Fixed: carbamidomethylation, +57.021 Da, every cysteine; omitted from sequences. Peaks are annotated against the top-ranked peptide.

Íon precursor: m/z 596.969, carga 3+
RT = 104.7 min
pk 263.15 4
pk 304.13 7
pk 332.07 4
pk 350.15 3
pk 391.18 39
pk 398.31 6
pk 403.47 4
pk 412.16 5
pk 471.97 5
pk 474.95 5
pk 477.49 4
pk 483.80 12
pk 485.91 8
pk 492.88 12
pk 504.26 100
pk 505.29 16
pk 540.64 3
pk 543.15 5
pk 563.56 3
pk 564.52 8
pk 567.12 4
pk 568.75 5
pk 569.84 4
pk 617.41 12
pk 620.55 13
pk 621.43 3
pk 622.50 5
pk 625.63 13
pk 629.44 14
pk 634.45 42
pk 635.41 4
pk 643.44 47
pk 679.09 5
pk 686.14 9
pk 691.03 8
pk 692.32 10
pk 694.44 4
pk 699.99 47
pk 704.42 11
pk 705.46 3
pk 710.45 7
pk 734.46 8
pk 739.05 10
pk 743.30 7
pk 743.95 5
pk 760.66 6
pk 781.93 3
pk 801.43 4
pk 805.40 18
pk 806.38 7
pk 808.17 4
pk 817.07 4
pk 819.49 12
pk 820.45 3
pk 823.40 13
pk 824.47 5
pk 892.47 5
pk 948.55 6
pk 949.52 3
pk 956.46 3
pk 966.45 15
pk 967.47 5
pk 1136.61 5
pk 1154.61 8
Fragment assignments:
- 304.13: y2+ +ER
- 391.18: y3+ +S
- 504.26: y4+ +L
- 617.41: y5+ +I
- 704.42: y6+ +S
- 819.49: y7+ +D
- 966.45: y8+ +F
- 483.80: y8++
- 781.93: y13++
- 710.45: b6+
- 823.40: b7+ +I
- 412.16: b7++
- 485.91: b8++ +F
- 543.15: b9++ +D
- 643.44: b11++ +SI
- 699.99: b12++ +L
- 743.30: b13++ +S
- 801.43: y7-H2O+
- 692.32: b6-H2O+
- 805.40: b7-H2O+
- 634.45: b11-H2O++
- 691.03: b12-H2O++
- 505.29: y4+ 13C
- 705.46: y6+ 13C
- 820.45: y7+ 13C
- 824.47: b7+ 13C
- 967.47: y8+ 13C
Peptide: EPHFQAIFDSILSER
How sure: very strong, 99%
Modifications: none | Explained intensity: 68% | Bonds covered: 9 of 14 | Protein's organism: Mesomycoplasma hyopneumoniae | Precursor neutral mass: 1787.885 Da | Residues whose order the peaks leave open: E1-P2, H3-A6, E14-R15

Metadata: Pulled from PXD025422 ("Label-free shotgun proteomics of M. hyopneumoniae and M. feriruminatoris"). The study covers Mesomycoplasma hyopneumoniae 232 and Mycoplasma feriruminatoris. The sample: strain: 232; material: cells; medium: Hayflick medium without glucose with 0.5% sodium pyruvate; time: 48 h growth. Digestion protease: trypsin. The instrument was LTQ Orbitrap Velos, and the fragmentation method was CID. MS2 resolution: low (0.5 m/z tolerance).